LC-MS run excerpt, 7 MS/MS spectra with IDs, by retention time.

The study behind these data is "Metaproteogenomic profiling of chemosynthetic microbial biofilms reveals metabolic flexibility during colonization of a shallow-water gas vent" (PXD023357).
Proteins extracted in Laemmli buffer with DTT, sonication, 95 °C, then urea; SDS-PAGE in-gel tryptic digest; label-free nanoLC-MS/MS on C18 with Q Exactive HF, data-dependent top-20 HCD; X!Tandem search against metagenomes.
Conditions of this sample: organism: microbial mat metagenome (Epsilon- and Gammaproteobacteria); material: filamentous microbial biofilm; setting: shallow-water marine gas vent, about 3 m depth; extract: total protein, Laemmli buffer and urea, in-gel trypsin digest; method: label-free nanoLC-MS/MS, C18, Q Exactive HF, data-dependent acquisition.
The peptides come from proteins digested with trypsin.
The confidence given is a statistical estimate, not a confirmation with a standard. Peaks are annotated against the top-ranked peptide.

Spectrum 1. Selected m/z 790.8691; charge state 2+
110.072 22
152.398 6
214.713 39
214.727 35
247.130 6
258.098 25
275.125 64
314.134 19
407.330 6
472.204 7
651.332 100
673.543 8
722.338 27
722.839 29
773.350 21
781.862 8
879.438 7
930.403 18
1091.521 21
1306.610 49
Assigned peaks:
  651.332 y5+
  879.438 y7+ +ID
  1091.521 y9+ +PD
  1306.610 y12+ +GGT
  722.338 y13++ +H
  275.125 b2+ +HH
  930.403 b9+
  314.134 b3-H2O+
  472.204 b5-H2O+
  247.130 a2+
  781.862 precursor-H2O++
  110.072 imm H
  722.839 y13++ M+1
Putative IDs:
1. HHGGTPDIDPNQHR (90%)
Elemental formula: C65H97N25O22; Intensity explained: 73%; Backbone bonds with an ion: 5 of 13; Neutral mass: 1579.724 Da

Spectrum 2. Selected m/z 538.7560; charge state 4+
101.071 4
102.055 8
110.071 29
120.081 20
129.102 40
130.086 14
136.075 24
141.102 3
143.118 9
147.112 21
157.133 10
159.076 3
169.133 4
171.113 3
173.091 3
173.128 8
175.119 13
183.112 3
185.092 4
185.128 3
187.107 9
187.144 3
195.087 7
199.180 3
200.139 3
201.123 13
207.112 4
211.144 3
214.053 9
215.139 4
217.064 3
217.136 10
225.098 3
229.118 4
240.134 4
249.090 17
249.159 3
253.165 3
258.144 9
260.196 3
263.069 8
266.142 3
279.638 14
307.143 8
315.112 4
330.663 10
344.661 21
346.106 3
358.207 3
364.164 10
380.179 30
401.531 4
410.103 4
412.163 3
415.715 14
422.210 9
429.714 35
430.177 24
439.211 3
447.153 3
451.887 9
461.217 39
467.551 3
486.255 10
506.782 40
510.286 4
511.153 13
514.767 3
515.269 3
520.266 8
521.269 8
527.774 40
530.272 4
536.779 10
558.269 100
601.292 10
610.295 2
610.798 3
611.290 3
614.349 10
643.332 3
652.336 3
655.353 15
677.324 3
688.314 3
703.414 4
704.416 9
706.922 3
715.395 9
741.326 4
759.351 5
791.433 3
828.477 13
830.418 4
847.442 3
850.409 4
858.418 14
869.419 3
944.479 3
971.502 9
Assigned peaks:
  147.112 y1+ +K
  307.143 y2+ +C[+57.0215]
  364.164 y3+ +G
  461.217 y4+ +P
  558.269 y5+ +P
  279.638 y5++
  195.087 b2+ +HG
  422.210 b4+ +LN
  688.314 b6+ +HE
  344.661 b6++
  759.351 b7+ +A
  380.179 b7++
  858.418 b8+ +V
  429.714 b8++
  971.502 b9+ +I
  486.255 b9++
  536.779 b10++ +T
  610.295 b11++ +M[+15.9949]
  741.326 b13++ +M[+15.9949]D
  129.102 y1-H2O+
  130.086 y1-NH3+
  869.419 y8-CH4SO+
  527.774 b10-H2O++
  601.292 b11-H2O++
  143.118 GL-CO internal
  171.113 GL internal
  187.144 IT-CO internal
  201.123 DL-CO internal
  211.144 LP internal
  215.139 IT internal
  229.118 DL internal
  249.090 TM[+15.9949] internal
  263.069 M[+15.9949]D internal
  315.112 PGC[+57.0215] internal
  410.103 M[+15.9949]M[+15.9949]D internal
  412.163 PPGC[+57.0215] internal
  511.153 TM[+15.9949]M[+15.9949]D internal
  102.055 imm E
  110.071 imm H
  610.798 b11++ M+1
Putative IDs:
1. HGLNHEAVITM[+15.9949]M[+15.9949]DLPPGC[+57.0215]K (99%)
Elemental formula: C90H146N26O29S3; Intensity explained: 59%; Backbone bonds with an ion: 14 of 18; Neutral mass: 2150.995 Da

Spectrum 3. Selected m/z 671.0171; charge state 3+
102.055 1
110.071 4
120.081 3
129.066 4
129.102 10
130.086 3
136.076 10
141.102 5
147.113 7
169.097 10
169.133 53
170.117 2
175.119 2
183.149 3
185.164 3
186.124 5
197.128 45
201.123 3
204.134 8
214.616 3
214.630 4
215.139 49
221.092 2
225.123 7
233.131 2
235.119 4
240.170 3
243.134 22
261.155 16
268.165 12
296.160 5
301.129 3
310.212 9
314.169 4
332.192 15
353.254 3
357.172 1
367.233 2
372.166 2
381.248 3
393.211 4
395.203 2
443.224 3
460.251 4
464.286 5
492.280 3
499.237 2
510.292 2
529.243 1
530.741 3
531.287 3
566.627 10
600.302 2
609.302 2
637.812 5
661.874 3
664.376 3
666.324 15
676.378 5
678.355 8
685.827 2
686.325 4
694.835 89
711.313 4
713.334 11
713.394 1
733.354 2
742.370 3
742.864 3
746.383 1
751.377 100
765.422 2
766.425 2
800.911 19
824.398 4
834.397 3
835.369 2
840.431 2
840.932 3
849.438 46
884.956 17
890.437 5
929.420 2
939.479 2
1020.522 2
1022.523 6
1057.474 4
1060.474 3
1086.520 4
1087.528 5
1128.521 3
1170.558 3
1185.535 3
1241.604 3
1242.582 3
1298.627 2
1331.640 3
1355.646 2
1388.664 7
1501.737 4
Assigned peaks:
  147.113 y1+ +K
  204.134 y2+ +G
  261.155 y3+ +G
  332.192 y4+ +A
  460.251 y5+ +Q
  531.287 y6+ +A
  678.355 y7+ +F
  890.437 y9+ +PD
  609.302 y13++
  637.812 y14++ +G
  1331.640 y15+ +G
  666.324 y15++
  1388.664 y16+ +G
  694.835 y16++
  1501.737 y17+ +L
  751.377 y17++
  800.911 y18++ +V
  849.438 y19++ +P
  566.627 y19+++
  884.956 y20++ +A
  243.134 b2+ +EI
  314.169 b3+ +A
  510.292 b5+ +PV
  840.431 b18++
  129.102 y1-H2O+
  130.086 y1-NH3+
  186.124 y2-H2O+
  443.224 y5-NH3+
  600.302 y13-H2O++
  685.827 y16-H2O++
  686.325 y16-NH3++
  742.370 y17-H2O++
  742.864 y17-NH3++
  840.932 y19-NH3++
  225.123 b2-H2O+
  296.160 b3-H2O+
  393.211 b4-H2O+
  492.280 b5-H2O+
  102.055 a1+
  215.139 a2+
  129.066 AG internal
  141.102 AP-CO internal
  169.097 AP internal
  169.133 PV-CO internal
  197.128 PV internal
  268.165 APV internal
  310.212 PVL internal
  367.233 PVLG internal
  381.248 IAPV internal
  120.081 imm F
Putative IDs:
1. EIAPVLGGGGGGRPDFAQAGGK (99%)
Elemental formula: C87H139N27O28; Intensity explained: 81%; Backbone bonds with an ion: 16 of 21; Neutral mass: 2010.029 Da

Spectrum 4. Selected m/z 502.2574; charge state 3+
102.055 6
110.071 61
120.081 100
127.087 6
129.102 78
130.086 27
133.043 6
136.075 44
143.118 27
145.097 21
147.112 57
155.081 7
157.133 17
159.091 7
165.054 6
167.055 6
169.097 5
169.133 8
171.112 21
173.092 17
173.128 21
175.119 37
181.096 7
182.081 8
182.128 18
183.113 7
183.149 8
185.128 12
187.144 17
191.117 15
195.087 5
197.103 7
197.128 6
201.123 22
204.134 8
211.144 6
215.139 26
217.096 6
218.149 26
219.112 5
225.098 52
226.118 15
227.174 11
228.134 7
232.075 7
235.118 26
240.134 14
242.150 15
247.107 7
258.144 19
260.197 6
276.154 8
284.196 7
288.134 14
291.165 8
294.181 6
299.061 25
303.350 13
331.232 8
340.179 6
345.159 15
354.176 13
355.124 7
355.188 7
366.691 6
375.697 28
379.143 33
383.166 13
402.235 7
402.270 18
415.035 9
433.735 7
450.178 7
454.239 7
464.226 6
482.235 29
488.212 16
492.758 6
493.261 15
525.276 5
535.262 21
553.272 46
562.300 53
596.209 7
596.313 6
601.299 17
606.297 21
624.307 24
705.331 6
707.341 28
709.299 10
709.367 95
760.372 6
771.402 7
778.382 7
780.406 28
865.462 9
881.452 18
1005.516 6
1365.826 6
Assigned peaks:
  147.112 y1+ +K
  218.149 y2+ +A
  331.232 y3+ +L
  402.270 y4+ +A
  562.300 y5+ +C[+57.0215]
  709.367 y6+ +F
  355.188 y6++
  780.406 y7+ +A
  881.452 y8+ +T
  225.098 b2+ +SH
  383.166 b4+ +TG
  482.235 b5+ +V
  553.272 b6+ +A
  624.307 b7+ +A
  129.102 y1-H2O+
  130.086 y1-NH3+
  201.123 y2-NH3+
  1005.516 y10-H2O+
  464.226 b5-H2O+
  535.262 b6-H2O+
  606.297 b7-H2O+
  707.341 b8-H2O+
  354.176 b8-H2O++
  778.382 b9-H2O+
  197.103 a2+
  454.239 a5+
  525.276 a6+
  596.313 a7+
  143.118 VA-CO internal
  145.097 AT-CO internal
  155.081 AT-H2O internal
  157.133 AL-CO internal
  171.112 VA internal
  173.092 AT internal
  185.128 AL internal
  191.117 AF-CO internal
  219.112 AF internal
  228.134 GVA internal
  232.075 C[+57.0215]A internal
  240.134 TGV-H2O internal
  242.150 VAA internal
  258.144 TGV internal
  345.159 C[+57.0215]AL internal
  379.143 AFC[+57.0215] internal
  450.178 AFC[+57.0215]A internal
  110.071 imm H
  120.081 imm F
  133.043 imm C(cam)
Putative IDs:
1. SHTGVAATAFC[+57.0215]ALAK (99%)
Elemental formula: C65H105N19O20S; Intensity explained: 66%; Backbone bonds with an ion: 12 of 14; Neutral mass: 1503.750 Da

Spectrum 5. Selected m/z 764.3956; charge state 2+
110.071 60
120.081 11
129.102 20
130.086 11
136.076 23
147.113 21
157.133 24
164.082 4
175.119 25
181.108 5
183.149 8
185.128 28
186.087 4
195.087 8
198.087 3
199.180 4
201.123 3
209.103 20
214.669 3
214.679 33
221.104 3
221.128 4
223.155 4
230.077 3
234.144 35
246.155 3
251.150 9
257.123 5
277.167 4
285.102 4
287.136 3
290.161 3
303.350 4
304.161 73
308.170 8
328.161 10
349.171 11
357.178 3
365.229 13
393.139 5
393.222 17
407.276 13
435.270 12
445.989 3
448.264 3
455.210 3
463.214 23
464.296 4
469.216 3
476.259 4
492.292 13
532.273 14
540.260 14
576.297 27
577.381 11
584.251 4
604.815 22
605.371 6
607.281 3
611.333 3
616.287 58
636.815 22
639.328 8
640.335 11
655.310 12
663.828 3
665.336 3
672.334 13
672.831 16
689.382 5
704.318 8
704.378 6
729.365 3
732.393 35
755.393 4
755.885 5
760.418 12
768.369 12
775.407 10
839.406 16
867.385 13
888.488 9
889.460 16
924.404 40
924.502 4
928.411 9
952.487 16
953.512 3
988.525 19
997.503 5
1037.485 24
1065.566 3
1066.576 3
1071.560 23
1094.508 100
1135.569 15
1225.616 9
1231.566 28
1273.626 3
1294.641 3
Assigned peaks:
  147.113 y1+ +K
  234.144 y2+ +S
  349.171 y3+ +D
  463.214 y4+ +N
  576.297 y5+ +L
  689.382 y6+ +I
  760.418 y7+ +A
  889.460 y8+ +E
  988.525 y9+ +V
  1135.569 y10+ +M[+15.9949]
  636.815 y11++ +H
  672.334 y12++ +A
  185.128 b2+ +AI
  393.222 b4+ +AH
  540.260 b5+ +M[+15.9949]
  639.328 b6+ +V
  768.369 b7+ +E
  839.406 b8+ +A
  952.487 b9+ +I
  1065.566 b10+ +L
  1294.641 b12+ +ND
  129.102 y1-H2O+
  130.086 y1-NH3+
  1071.560 y10-CH4SO+
  604.815 y11-CH4SO++
  640.335 y12-CH4SO++
  476.259 b5-CH4SO+
  775.407 b8-CH4SO+
  888.488 b9-CH4SO+
  157.133 a2+
  365.229 a4+
  611.333 a6+
  732.393 precursor-CH4SO++
  755.393 precursor-H2O++
  755.885 precursor-NH3++
  455.210 AHM[+15.9949]V internal
  110.071 imm H
  672.831 y12++ M+1
  1066.576 b10+ M+1
Putative IDs:
1. AIAHM[+15.9949]VEAILNDSK (99%)
Elemental formula: C65H110N18O22S; Intensity explained: 46%; Backbone bonds with an ion: 12 of 13; Neutral mass: 1526.777 Da

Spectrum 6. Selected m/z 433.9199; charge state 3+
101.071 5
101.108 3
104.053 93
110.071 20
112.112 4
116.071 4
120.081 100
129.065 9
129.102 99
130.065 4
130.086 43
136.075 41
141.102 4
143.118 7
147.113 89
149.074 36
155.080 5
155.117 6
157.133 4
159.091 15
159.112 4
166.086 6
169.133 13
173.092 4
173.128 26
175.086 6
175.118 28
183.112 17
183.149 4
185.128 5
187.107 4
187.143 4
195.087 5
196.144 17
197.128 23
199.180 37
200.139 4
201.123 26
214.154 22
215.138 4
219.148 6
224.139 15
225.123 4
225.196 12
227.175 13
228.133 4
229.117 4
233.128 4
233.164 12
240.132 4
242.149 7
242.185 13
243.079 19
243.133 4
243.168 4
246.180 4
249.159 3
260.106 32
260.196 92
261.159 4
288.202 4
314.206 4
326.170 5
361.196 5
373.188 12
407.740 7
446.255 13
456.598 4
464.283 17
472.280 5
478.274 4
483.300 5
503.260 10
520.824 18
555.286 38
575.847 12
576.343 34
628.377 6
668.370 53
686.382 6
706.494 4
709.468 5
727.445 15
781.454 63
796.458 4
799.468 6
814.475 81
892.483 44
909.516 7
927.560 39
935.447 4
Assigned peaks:
  147.113 y1+ +K
  260.196 y2+ +L
  472.280 y4+ +PD
  628.377 y5+ +R
  727.445 y6+ +V
  814.475 y7+ +S
  407.740 y7++
  927.560 y8+ +L
  464.283 y8++
  520.824 y9++ +L
  260.106 b2+ +MQ
  373.188 b3+ +L
  129.102 y1-H2O+
  130.086 y1-NH3+
  242.185 y2-H2O+
  243.168 y2-NH3+
  796.458 y7-H2O+
  575.847 y10-H2O++
  576.343 y10-NH3++
  243.079 b2-NH3+
  159.112 SV-CO internal
  173.128 LS-CO internal
  183.112 LS-H2O internal
  187.107 SV internal
  199.180 LL-CO internal
  201.123 LS internal
  214.154 QL-CO internal
  227.175 LL internal
  229.117 DL internal
  242.149 QL internal
  314.206 LLS internal
  326.170 PDL internal
  101.071 imm Q
  101.108 imm K
  104.053 imm M
Putative IDs:
1. MQLLSVRPDLK (99%)
Elemental formula: C57H102N16O16S; Intensity explained: 55%; Backbone bonds with an ion: 8 of 10; Neutral mass: 1298.738 Da

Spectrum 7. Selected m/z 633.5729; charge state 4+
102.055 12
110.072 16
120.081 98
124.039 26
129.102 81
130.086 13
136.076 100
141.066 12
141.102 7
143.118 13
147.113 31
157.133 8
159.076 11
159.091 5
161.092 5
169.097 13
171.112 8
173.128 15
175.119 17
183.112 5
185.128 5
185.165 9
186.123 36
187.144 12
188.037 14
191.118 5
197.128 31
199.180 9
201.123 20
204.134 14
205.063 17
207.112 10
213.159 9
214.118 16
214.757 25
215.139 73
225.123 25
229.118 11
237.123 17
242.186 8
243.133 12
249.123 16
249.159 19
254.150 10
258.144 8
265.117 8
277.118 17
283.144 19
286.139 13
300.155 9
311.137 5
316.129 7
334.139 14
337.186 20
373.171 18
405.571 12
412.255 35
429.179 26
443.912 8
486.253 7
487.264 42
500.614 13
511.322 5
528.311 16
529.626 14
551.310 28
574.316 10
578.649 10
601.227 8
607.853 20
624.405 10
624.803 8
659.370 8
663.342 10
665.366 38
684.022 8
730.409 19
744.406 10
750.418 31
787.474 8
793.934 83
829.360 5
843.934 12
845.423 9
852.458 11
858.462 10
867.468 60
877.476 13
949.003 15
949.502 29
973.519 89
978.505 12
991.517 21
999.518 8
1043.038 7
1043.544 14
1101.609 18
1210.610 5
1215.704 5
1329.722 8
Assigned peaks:
  147.113 y1+ +K
  204.134 y2+ +G
  663.342 y6+
  973.519 y9+ +PGR
  487.264 y9++
  1101.609 y10+ +K
  551.310 y10++
  607.853 y11++ +I
  405.571 y11+++
  1329.722 y12+ +D
  665.366 y12++
  443.912 y12+++
  750.418 y14++ +GI
  500.614 y14+++
  793.934 y15++ +S
  529.626 y15+++
  867.468 y16++ +F
  578.649 y16+++
  949.003 y17++ +Y
  999.518 y18++ +T
  1043.038 y19++ +S
  243.133 b2+ +EL
  300.155 b3+ +G
  129.102 y1-H2O+
  130.086 y1-NH3+
  186.123 y2-H2O+
  858.462 y8-H2O+
  225.123 b2-H2O+
  429.179 b4-H2O+
  102.055 a1+
  215.139 a2+
  143.118 LG-CO internal
  171.112 LG internal
  201.123 ID-CO internal
  205.063 GM[+15.9949] internal
  229.118 ID internal
  237.123 TY-CO internal
  242.186 IK internal
  258.144 SGI internal
  265.117 TY internal
  283.144 YF-CO internal
  286.139 GID internal
  311.137 YF internal
  373.171 SGID internal
  120.081 imm F
  136.076 imm Y
  949.502 y17++ M+1
  1043.544 y19++ M+1
Putative IDs:
1. ELGM[+15.9949]STYFSGIDIKPGRPTNFGK (99%)
Elemental formula: C113H175N29O35S; Intensity explained: 67%; Backbone bonds with an ion: 15 of 22; Neutral mass: 2530.262 Da